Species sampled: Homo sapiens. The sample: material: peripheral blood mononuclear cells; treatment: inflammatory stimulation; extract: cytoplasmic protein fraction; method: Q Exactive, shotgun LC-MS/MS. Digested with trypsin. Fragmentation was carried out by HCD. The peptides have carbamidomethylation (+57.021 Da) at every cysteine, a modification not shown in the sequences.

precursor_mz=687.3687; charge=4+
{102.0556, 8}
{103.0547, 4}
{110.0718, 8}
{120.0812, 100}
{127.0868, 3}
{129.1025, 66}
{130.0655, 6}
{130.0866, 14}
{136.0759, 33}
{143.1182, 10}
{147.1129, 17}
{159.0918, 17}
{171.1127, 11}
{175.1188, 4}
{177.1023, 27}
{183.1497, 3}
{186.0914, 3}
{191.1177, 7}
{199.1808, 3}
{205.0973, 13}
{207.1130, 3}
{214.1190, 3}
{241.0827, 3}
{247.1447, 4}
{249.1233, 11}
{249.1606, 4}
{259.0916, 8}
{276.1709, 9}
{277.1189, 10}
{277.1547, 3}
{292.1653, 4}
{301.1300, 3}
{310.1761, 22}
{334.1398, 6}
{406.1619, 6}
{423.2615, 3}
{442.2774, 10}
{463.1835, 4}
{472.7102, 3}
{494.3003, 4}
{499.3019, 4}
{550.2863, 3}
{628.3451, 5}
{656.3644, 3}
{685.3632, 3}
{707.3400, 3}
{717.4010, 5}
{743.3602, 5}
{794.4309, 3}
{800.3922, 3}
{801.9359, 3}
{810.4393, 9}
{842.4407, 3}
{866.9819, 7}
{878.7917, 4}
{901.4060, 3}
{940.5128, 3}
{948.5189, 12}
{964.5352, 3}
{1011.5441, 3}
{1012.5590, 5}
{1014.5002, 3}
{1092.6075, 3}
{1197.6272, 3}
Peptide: LGFEEFKYLWNNIKRWQAIYK
Estimated confidence: 99%
Calculated monoisotopic mass: 2745.4431 Da
Intensity explained: 80%
Bonds covered: 11 of 20
Taxon: Homo sapiens
Observed mass: 2745.446 Da
Stretches of unproven order: L1-G2, F3-F6, N11-K14, R15-Q17
Matched peaks: y1 (147.1129), y2 (310.1761), y3 (423.2615), y4 (494.3003), y7 (964.5352), y11^2 (717.4010), y12^2 (810.4393), y13^2 (866.9819), y14^2 (948.5189), y15^2 (1012.5590), b2 (171.1127), b8 (1014.5002), y1-H2O (129.1025), y1-NH3 (130.0866), y2-H2O (292.1653), y12-NH3^2 (801.9359), a2 (143.1182), int GF-CO (177.1023), int GF (205.0973), int EE-H2O (241.0827), int FE-CO (249.1233), int YL-CO (249.1606), int EE (259.0916), int FK (276.1709), int FE (277.1189), int YL (277.1547), int WN (301.1300), int GFE (334.1398), int FEE (406.1619), int GFEE (463.1835), immonium E (102.0556), immonium F (120.0812), immonium Y (136.0759), immonium W (159.0918)